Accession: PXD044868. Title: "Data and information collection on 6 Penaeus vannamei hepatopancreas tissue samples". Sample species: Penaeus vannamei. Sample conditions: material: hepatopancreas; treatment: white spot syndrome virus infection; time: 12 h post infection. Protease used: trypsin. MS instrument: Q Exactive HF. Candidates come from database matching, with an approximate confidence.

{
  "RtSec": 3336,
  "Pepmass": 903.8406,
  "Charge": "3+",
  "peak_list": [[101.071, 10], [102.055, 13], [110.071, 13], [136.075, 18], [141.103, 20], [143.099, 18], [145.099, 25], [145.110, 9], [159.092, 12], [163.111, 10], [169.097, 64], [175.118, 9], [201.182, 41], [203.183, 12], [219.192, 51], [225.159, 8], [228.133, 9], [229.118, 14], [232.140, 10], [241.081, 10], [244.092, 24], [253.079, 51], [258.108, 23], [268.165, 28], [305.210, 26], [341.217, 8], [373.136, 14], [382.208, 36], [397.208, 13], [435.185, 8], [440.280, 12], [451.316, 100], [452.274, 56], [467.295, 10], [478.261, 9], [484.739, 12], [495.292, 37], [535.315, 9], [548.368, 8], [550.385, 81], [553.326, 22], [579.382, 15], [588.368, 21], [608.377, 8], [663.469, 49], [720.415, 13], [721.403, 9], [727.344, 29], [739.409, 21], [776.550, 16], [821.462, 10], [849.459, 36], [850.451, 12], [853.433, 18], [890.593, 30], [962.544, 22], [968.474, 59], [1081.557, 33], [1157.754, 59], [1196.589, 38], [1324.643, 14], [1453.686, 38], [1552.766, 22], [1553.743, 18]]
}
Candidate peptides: {"(+304.21)-FTWNDLDQEVPAVNLIVK(+304.21)": "99%"}
PTMs: an iTRAQ 8-plex tag on the N-terminus and an iTRAQ 8-plex tag on K18
Molecular formula: C111[13C]14H197N29[15N]2O35
Monoisotopic mass: 2708.4999 Da
Backbone bonds with an ion: 14 of 17
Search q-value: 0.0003
Protein match: Uncharacterized protein (C7M84_009023, A0A3R7M5J9)
Position in protein: 180-197
Taxon: Penaeus vannamei
Neutral mass: 2708.500 Da
Explained peaks: immonium Q at 101.071 | immonium E at 102.055 | int. PA-CO at 141.103 | immonium W at 159.092 | int. PA at 169.097 | int. NL at 228.133 | int. DL at 229.118 | int. DQ at 244.092 | int. QE at 258.108 | int. VPA at 268.165 | tag ion at 305.210 | int. NLI at 341.217 | int. DQE at 373.136 | int. PAVN at 382.208 | int. EVPA at 397.208 | y1 at 451.316 | b1 at 452.274 | int. PAVNL at 495.292 | b2-H2O at 535.315 | y2 at 550.385 | b2 at 553.326 | y8^2 at 579.382 | int. PAVNLI at 608.377 | y3 at 663.469 | b3-H2O at 721.403 | b3 at 739.409 | y4 at 776.550 | y5 at 890.593 | b5 at 968.474 | b6 at 1081.557 | y8 at 1157.754 | b7 at 1196.589 | b8 at 1324.643 | b9 at 1453.686 | b10 at 1552.766